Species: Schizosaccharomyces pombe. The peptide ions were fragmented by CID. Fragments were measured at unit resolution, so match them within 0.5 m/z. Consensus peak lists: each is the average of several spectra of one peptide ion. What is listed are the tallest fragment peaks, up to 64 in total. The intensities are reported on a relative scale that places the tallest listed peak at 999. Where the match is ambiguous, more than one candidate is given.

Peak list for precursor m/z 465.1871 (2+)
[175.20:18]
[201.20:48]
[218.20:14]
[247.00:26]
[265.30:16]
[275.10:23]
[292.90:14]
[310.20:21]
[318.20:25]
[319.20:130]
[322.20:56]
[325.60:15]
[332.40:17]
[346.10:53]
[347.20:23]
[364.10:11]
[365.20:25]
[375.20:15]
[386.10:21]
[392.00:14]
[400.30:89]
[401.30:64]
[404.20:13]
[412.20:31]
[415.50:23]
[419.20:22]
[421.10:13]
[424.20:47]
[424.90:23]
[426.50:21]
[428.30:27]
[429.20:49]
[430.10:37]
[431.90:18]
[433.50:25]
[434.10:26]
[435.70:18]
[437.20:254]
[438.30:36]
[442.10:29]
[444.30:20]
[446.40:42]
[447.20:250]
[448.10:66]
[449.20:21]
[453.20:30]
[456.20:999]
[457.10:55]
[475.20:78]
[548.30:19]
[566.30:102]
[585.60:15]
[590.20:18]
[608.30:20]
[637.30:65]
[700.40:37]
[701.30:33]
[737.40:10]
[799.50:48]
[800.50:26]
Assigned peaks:
275.10,b2-18
319.20,y5^2+
322.20,y2
346.10,b3-18
419.20,y3-18
437.20,y3
438.30,y3 isotope
456.20,precursor-18^2+
475.20,b4-18
566.30,y4
608.30,b5
637.30,y5
ID: EYAEDM[Oxidation]R, 99%
PTMs: oxidation on M6 | Elemental formula: C37H56N10O16S | Share of listed intensity explained: 54% | Cleavages seen: 4 of 6 | Protein: Secretory component protein psh3 (psh3, Q9Y876) | Protein positions: 177-183 | Species: Schizosaccharomyces pombe | Order not shown by the fragments: E1-Y2, M6-R7